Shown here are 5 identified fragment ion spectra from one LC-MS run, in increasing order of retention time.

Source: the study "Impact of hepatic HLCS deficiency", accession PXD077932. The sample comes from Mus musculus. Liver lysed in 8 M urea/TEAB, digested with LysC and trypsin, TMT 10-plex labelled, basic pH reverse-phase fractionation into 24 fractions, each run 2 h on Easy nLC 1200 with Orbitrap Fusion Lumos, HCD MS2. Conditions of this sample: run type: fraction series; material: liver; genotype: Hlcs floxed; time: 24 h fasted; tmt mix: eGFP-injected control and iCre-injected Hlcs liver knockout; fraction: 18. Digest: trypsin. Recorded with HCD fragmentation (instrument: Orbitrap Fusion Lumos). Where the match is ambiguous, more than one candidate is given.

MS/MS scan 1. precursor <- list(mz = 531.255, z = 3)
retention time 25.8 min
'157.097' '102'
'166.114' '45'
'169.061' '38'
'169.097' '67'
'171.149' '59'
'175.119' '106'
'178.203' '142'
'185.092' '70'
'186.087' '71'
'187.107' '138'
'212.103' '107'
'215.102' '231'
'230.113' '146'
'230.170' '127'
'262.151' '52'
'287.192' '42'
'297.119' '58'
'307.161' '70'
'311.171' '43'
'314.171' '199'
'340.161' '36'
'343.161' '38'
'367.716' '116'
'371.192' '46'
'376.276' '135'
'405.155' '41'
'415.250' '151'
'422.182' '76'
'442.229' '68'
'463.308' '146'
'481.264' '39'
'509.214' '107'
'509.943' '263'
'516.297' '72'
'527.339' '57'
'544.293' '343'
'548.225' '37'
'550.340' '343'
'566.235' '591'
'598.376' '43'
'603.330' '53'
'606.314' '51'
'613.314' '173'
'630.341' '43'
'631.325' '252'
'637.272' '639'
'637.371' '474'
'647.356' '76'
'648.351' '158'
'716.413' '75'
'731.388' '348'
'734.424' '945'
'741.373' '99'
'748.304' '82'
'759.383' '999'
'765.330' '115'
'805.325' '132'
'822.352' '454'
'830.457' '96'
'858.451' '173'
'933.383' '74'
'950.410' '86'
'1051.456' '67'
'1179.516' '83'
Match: VDVVGATQGQAGSC[Carbamidomethyl]SR
Est. probability: 99%
PTMs: carbamidomethylation on C14 | Source protein: Eukaryotic translation initiation factor 4B (Eif4b, Q8BGD9)
Fragment matches:
'157.097' '102' [n/a]
'166.114' '45' [n/a]
'169.061' '38' [n/a]
'169.097' '67' [n/a]
'171.149' '59' [n/a]
'175.119' '106' [y1+]
'178.203' '142' [n/a]
'185.092' '70' [n/a]
'186.087' '71' [n/a]
'187.107' '138' [a2+]
'212.103' '107' [int GAT-H2O]
'215.102' '231' [b2+]
'230.113' '146' [int GAT]
'230.170' '127' [n/a]
'262.151' '52' [y2+]
'287.192' '42' [n/a]
'297.119' '58' [n/a]
'307.161' '70' [n/a]
'311.171' '43' [n/a]
'314.171' '199' [b3+]
'340.161' '36' [n/a]
'343.161' '38' [n/a]
'367.716' '116' [n/a]
'371.192' '46' [int DVVG]
'376.276' '135' [n/a]
'405.155' '41' [y3-NH3+]
'415.250' '151' [n/a]
'422.182' '76' [y3+]
'442.229' '68' [n/a]
'463.308' '146' [n/a]
'481.264' '39' [n/a]
'509.214' '107' [y4+]
'509.943' '263' [n/a]
'516.297' '72' [n/a]
'527.339' '57' [n/a]
'544.293' '343' [n/a]
'548.225' '37' [y5-H2O+]
'550.340' '343' [n/a]
'566.235' '591' [y5+]
'598.376' '43' [n/a]
'603.330' '53' [n/a]
'606.314' '51' [n/a]
'613.314' '173' [n/a]
'630.341' '43' [n/a]
'631.325' '252' [n/a]
'637.272' '639' [y6+]
'637.371' '474' [n/a]
'647.356' '76' [n/a]
'648.351' '158' [n/a]
'716.413' '75' [n/a]
'731.388' '348' [n/a]
'734.424' '945' [n/a]
'741.373' '99' [n/a]
'748.304' '82' [y7-NH3+]
'759.383' '999' [n/a]
'765.330' '115' [y7+]
'805.325' '132' [y8-NH3+]
'822.352' '454' [y8+]
'830.457' '96' [n/a]
'858.451' '173' [n/a]
'933.383' '74' [y9-NH3+]
'950.410' '86' [y9+]
'1051.456' '67' [y10+]
'1179.516' '83' [y12+]

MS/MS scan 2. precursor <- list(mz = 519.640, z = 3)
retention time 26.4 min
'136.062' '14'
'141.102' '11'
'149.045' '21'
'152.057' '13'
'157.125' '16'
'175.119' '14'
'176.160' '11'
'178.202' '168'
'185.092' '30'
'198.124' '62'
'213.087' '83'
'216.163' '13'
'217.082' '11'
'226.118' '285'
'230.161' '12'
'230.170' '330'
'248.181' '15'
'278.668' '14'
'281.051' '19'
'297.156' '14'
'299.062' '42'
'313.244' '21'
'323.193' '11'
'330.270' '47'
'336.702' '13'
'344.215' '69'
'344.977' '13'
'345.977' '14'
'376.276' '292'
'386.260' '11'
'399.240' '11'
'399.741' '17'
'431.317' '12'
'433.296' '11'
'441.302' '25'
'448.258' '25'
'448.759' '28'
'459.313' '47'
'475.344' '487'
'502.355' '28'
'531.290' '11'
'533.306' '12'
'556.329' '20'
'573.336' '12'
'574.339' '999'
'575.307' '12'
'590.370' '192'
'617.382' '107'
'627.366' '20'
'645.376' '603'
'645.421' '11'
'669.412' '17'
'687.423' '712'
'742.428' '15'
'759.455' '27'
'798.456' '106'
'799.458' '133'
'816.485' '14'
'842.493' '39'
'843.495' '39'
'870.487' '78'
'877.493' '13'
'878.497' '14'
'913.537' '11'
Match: K[TMT6plex]TDAPQPDVK[TMT6plex]
Est. probability: 90%
Alternatives: [TMT6plex]-KTDAPQPDVK[TMT6plex] (10%)
Localization is not certain.
PTMs: a TMT 6/10/11-plex tag on K1 and a TMT 6/10/11-plex tag on K10 | Source protein: Calnexin (Canx, P35564)
Fragment matches, taking the likeliest candidate:
'136.062' '14' [n/a]
'141.102' '11' [n/a]
'149.045' '21' [n/a]
'152.057' '13' [n/a]
'157.125' '16' [n/a]
'175.119' '14' [n/a]
'176.160' '11' [n/a]
'178.202' '168' [n/a]
'185.092' '30' [int PD-CO]
'198.124' '62' [int PQ-CO]
'213.087' '83' [int PD]
'216.163' '13' [n/a]
'217.082' '11' [int TD]
'226.118' '285' [int PQ]
'230.161' '12' [b2++]
'230.170' '330' [cleaved tag]
'248.181' '15' [n/a]
'278.668' '14' [b3-H2O++]
'281.051' '19' [n/a]
'297.156' '14' [int APQ]
'299.062' '42' [n/a]
'313.244' '21' [n/a]
'323.193' '11' [b4++]
'330.270' '47' [a1+]
'336.702' '13' [n/a]
'344.215' '69' [y4++]
'344.977' '13' [n/a]
'345.977' '14' [n/a]
'376.276' '292' [y1+]
'386.260' '11' [n/a]
'399.240' '11' [y5-H2O++]
'399.741' '17' [n/a]
'431.317' '12' [a2+]
'433.296' '11' [n/a]
'441.302' '25' [b2-H2O+]
'448.258' '25' [y6-NH3++]
'448.759' '28' [y6-NH3++ 13C]
'459.313' '47' [b2+]
'475.344' '487' [y2+]
'502.355' '28' [n/a]
'531.290' '11' [n/a]
'533.306' '12' [n/a]
'556.329' '20' [b3-H2O+]
'573.336' '12' [n/a]
'574.339' '999' [b3+]
'575.307' '12' [n/a]
'590.370' '192' [y3+]
'617.382' '107' [a4+]
'627.366' '20' [b4-H2O+]
'645.376' '603' [b4+]
'645.421' '11' [n/a]
'669.412' '17' [y4-H2O+]
'687.423' '712' [y4+]
'742.428' '15' [b5+]
'759.455' '27' [n/a]
'798.456' '106' [y5-NH3+]
'799.458' '133' [n/a]
'816.485' '14' [n/a]
'842.493' '39' [a6+]
'843.495' '39' [a6+ 13C]
'870.487' '78' [b6+]
'877.493' '13' [n/a]
'878.497' '14' [n/a]
'913.537' '11' [n/a]

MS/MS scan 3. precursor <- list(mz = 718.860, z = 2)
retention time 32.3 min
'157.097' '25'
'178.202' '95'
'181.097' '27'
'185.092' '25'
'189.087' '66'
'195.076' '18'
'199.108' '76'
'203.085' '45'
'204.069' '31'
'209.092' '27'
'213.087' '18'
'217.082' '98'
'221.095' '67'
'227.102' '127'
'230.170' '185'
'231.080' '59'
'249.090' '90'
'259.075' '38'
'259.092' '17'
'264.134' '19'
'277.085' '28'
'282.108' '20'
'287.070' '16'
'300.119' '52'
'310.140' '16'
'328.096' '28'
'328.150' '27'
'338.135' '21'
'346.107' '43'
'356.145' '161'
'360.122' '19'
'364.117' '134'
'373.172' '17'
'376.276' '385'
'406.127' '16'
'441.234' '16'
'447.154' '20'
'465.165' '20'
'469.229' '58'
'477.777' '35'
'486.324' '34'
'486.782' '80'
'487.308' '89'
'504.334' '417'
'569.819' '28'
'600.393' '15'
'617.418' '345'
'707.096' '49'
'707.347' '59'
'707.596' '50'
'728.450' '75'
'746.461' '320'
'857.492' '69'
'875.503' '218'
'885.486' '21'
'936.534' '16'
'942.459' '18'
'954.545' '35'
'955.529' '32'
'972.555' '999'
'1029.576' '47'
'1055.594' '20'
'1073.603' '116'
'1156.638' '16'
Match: SEM[Oxidation]TPEELQK[TMT6plex]
Est. probability: 99%
PTMs: oxidation on M3 and a TMT 6/10/11-plex tag on K10 | Source protein: Small nuclear ribonucleoprotein Sm D2 (Snrpd2, P62317)
Fragment matches:
'157.097' '25' [n/a]
'178.202' '95' [n/a]
'181.097' '27' [int TP-H2O]
'185.092' '25' [n/a]
'189.087' '66' [a2+]
'195.076' '18' [n/a]
'199.108' '76' [int TP]
'203.085' '45' [n/a]
'204.069' '31' [n/a]
'209.092' '27' [int PE-H2O]
'213.087' '18' [n/a]
'217.082' '98' [b2+]
'221.095' '67' [int M[Oxidation]T-CO]
'227.102' '127' [int PE]
'230.170' '185' [cleaved tag]
'231.080' '59' [int M[Oxidation]T-H2O]
'249.090' '90' [int M[Oxidation]T]
'259.075' '38' [int EM[Oxidation]-H2O]
'259.092' '17' [int EE]
'264.134' '19' [n/a]
'277.085' '28' [int EM[Oxidation]]
'282.108' '20' [n/a]
'287.070' '16' [n/a]
'300.119' '52' [b3-CH4SO+]
'310.140' '16' [int TPE-H2O]
'328.096' '28' [n/a]
'328.150' '27' [int TPE]
'338.135' '21' [int PEE-H2O]
'346.107' '43' [b3-H2O+]
'356.145' '161' [int PEE]
'360.122' '19' [n/a]
'364.117' '134' [b3+]
'373.172' '17' [n/a]
'376.276' '385' [y1+]
'406.127' '16' [n/a]
'441.234' '16' [n/a]
'447.154' '20' [b4-H2O+]
'465.165' '20' [b4+]
'469.229' '58' [int PEEL]
'477.777' '35' [y6-H2O++]
'486.324' '34' [y2-H2O+]
'486.782' '80' [y6++]
'487.308' '89' [y2-NH3+]
'504.334' '417' [y2+]
'569.819' '28' [n/a]
'600.393' '15' [y3-NH3+]
'617.418' '345' [y3+]
'707.096' '49' [n/a]
'707.347' '59' [n/a]
'707.596' '50' [n/a]
'728.450' '75' [y4-H2O+]
'746.461' '320' [y4+]
'857.492' '69' [y5-H2O+]
'875.503' '218' [y5+]
'885.486' '21' [n/a]
'936.534' '16' [n/a]
'942.459' '18' [n/a]
'954.545' '35' [y6-H2O+]
'955.529' '32' [y6-NH3+]
'972.555' '999' [y6+]
'1029.576' '47' [n/a]
'1055.594' '20' [y7-H2O+]
'1073.603' '116' [y7+]
'1156.638' '16' [y8-CH4SO+]

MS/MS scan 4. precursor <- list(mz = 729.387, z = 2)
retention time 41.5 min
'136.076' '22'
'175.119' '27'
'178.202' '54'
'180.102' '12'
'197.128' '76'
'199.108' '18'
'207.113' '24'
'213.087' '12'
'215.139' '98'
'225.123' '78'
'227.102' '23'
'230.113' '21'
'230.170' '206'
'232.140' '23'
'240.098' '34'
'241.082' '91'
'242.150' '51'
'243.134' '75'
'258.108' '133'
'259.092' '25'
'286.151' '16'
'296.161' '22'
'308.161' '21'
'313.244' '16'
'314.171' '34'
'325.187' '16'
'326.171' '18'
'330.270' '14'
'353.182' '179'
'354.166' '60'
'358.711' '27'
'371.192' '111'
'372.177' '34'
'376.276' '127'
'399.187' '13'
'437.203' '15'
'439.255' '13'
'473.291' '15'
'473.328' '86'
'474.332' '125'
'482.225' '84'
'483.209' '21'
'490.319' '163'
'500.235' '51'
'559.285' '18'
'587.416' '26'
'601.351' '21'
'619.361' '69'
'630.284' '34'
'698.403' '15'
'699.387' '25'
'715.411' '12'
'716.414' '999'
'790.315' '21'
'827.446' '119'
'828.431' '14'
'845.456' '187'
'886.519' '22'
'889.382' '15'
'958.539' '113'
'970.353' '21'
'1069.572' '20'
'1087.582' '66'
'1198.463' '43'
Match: ELQELEPENK[TMT6plex]
Est. probability: 99%
PTMs: a TMT 6/10/11-plex tag on K10 | Source protein: Geranylgeranyl transferase type-2 subunit alpha (Rabggta, Q9JHK4)
Fragment matches:
'136.076' '22' [n/a]
'175.119' '27' [n/a]
'178.202' '54' [n/a]
'180.102' '12' [n/a]
'197.128' '76' [n/a]
'199.108' '18' [int EP-CO]
'207.113' '24' [n/a]
'213.087' '12' [n/a]
'215.139' '98' [a2+]
'225.123' '78' [b2-H2O+]
'227.102' '23' [int EP]
'230.113' '21' [int QE-CO]
'230.170' '206' [cleaved tag]
'232.140' '23' [n/a]
'240.098' '34' [int QE-H2O]
'241.082' '91' [n/a]
'242.150' '51' [int LQ]
'243.134' '75' [b2+]
'258.108' '133' [int QE]
'259.092' '25' [n/a]
'286.151' '16' [n/a]
'296.161' '22' [n/a]
'308.161' '21' [n/a]
'313.244' '16' [n/a]
'314.171' '34' [n/a]
'325.187' '16' [n/a]
'326.171' '18' [n/a]
'330.270' '14' [n/a]
'353.182' '179' [b3-H2O+]
'354.166' '60' [b3-NH3+]
'358.711' '27' [n/a]
'371.192' '111' [b3+]
'372.177' '34' [int ELE]
'376.276' '127' [y1+]
'399.187' '13' [n/a]
'437.203' '15' [n/a]
'439.255' '13' [n/a]
'473.291' '15' [y2-NH3+]
'473.328' '86' [n/a]
'474.332' '125' [n/a]
'482.225' '84' [b4-H2O+]
'483.209' '21' [b4-NH3+]
'490.319' '163' [y2+]
'500.235' '51' [b4+]
'559.285' '18' [n/a]
'587.416' '26' [n/a]
'601.351' '21' [y3-H2O+]
'619.361' '69' [y3+]
'630.284' '34' [n/a]
'698.403' '15' [y4-H2O+]
'699.387' '25' [y4-NH3+]
'715.411' '12' [n/a]
'716.414' '999' [y4+]
'790.315' '21' [n/a]
'827.446' '119' [y5-H2O+]
'828.431' '14' [y5-NH3+]
'845.456' '187' [y5+]
'886.519' '22' [n/a]
'889.382' '15' [n/a]
'958.539' '113' [y6+]
'970.353' '21' [n/a]
'1069.572' '20' [y7-H2O+]
'1087.582' '66' [y7+]
'1198.463' '43' [n/a]

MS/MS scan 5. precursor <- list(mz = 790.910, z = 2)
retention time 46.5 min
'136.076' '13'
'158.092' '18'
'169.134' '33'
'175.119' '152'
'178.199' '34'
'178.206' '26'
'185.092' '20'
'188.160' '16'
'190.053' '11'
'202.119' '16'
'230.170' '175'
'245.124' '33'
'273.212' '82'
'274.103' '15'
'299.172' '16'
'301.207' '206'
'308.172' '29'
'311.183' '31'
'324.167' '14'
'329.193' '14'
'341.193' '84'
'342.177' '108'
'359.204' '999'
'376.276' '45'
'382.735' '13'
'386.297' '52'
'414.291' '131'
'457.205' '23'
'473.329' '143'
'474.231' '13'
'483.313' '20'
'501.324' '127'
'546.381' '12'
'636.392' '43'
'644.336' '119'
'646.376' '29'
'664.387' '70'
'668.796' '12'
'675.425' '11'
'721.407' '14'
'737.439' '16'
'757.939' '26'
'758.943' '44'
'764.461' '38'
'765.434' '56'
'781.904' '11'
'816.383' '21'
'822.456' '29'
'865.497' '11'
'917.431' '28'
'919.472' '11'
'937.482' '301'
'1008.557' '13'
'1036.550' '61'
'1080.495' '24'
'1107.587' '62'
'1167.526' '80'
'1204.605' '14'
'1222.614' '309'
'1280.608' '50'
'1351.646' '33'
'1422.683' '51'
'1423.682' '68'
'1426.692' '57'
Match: [TMT6plex]-AISYTGDVADPSR
Est. probability: 99%
PTMs: a TMT 6/10/11-plex tag on the N-terminus
Fragment matches:
'136.076' '13' [immonium Y]
'158.092' '18' [y1-NH3+]
'169.134' '33' [n/a]
'175.119' '152' [y1+]
'178.199' '34' [n/a]
'178.206' '26' [n/a]
'185.092' '20' [int PS]
'188.160' '16' [n/a]
'190.053' '11' [n/a]
'202.119' '16' [n/a]
'230.170' '175' [cleaved tag]
'245.124' '33' [y2-NH3+]
'273.212' '82' [a1+]
'274.103' '15' [int TGD]
'299.172' '16' [n/a]
'301.207' '206' [b1+]
'308.172' '29' [n/a]
'311.183' '31' [n/a]
'324.167' '14' [n/a]
'329.193' '14' [n/a]
'341.193' '84' [y3-H2O+]
'342.177' '108' [y3-NH3+]
'359.204' '999' [y3+]
'376.276' '45' [n/a]
'382.735' '13' [n/a]
'386.297' '52' [a2+]
'414.291' '131' [b2+]
'457.205' '23' [y4-NH3+]
'473.329' '143' [a3+]
'474.231' '13' [y4+]
'483.313' '20' [b3-H2O+]
'501.324' '127' [b3+]
'546.381' '12' [n/a]
'636.392' '43' [a4+]
'644.336' '119' [y6+]
'646.376' '29' [b4-H2O+]
'664.387' '70' [b4+]
'668.796' '12' [n/a]
'675.425' '11' [n/a]
'721.407' '14' [n/a]
'737.439' '16' [a5+]
'757.939' '26' [n/a]
'758.943' '44' [n/a]
'764.461' '38' [n/a]
'765.434' '56' [b5+]
'781.904' '11' [precursor-H2O++]
'816.383' '21' [y8+]
'822.456' '29' [b6+]
'865.497' '11' [n/a]
'917.431' '28' [y9+]
'919.472' '11' [b7-H2O+]
'937.482' '301' [b7+]
'1008.557' '13' [a8+]
'1036.550' '61' [b8+]
'1080.495' '24' [y10+]
'1107.587' '62' [b9+]
'1167.526' '80' [y11+]
'1204.605' '14' [b10-H2O+]
'1222.614' '309' [b10+]
'1280.608' '50' [y12+]
'1351.646' '33' [n/a]
'1422.683' '51' [n/a]
'1423.682' '68' [n/a]
'1426.692' '57' [n/a]